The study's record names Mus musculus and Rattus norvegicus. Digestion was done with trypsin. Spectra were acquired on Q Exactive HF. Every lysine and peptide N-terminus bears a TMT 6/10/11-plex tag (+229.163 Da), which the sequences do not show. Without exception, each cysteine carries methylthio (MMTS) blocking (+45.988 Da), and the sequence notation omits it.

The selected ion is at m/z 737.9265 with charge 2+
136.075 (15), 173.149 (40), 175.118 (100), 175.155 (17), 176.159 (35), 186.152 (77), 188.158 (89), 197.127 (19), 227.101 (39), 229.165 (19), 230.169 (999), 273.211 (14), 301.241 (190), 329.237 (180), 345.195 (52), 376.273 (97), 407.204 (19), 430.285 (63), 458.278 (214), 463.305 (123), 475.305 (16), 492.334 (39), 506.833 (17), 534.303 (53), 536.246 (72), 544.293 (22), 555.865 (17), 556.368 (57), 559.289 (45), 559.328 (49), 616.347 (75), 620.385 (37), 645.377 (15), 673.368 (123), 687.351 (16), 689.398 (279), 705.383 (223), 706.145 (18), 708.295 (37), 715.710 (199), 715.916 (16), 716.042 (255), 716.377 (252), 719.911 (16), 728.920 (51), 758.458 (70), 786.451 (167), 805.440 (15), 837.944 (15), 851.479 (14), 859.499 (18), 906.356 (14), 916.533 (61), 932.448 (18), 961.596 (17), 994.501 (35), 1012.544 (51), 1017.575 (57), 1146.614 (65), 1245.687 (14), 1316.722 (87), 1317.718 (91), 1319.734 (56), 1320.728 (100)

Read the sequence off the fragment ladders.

Given a precursor m/z of 737.9265 and a charge of 2+, the neutral mass equals 1473.838 Da.

y-ion series, C-terminus onward, starting at 19.018 (water plus a proton):
y1 376.273: +357.255 = K(+229.16)
y2 463.305: +87.032 = S
y4 689.398: +226.093 = maybe E + P; order not shown
y6 859.499: +170.101 = maybe A + V, or G + L/I; order not shown
y7 916.533: +57.034 = G
y8 1017.575: +101.042 = T
y9 1146.614: +129.039 = E
Between the last y ion and the whole peptide (MH+): 328.23 = V with the terminal +229.16

We read the b series from the N-terminus, starting from a proton (1.007):
b1 329.237: +328.230 = V with the terminal +229.16
b2 458.278: +129.041 = E
b3 559.328: +101.050 = T
b4 616.347: +57.019 = G
b5 673.368: +57.021 = G
b6 786.451: +113.083 = L/I
b8 1012.544: +226.093 = maybe E + P; order not shown
MH+ - H2O - last b ion: 444.29 = maybe K(+229.16) + S; order not shown

These singly charged ions give only part of the sequence: VETGGL[gap 226.093]SK. Leu and Ile weigh the same, so both are written L.

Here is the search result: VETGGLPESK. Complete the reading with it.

- PE: calculated 226.095, observed 226.093
Whole peptide: calculated 1473.844 Da, measured 1473.838.

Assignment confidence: 0.99
Fragment ions: 230.169 [cleaved tag], 301.241 [a1], 329.237 [b1], 376.273 [y1], 430.285 [a2], 458.278 [b2], 463.305 [y2], 559.328 [b3], 616.347 [b4], 645.377 [a5], 673.368 [b5], 689.398 [y4], 728.920 [precursor-H2O^2+], 758.458 [a6], 786.451 [b6], 859.499 [y6], 916.533 [y7], 1012.544 [b8], 1017.575 [y8], 1146.614 [y9]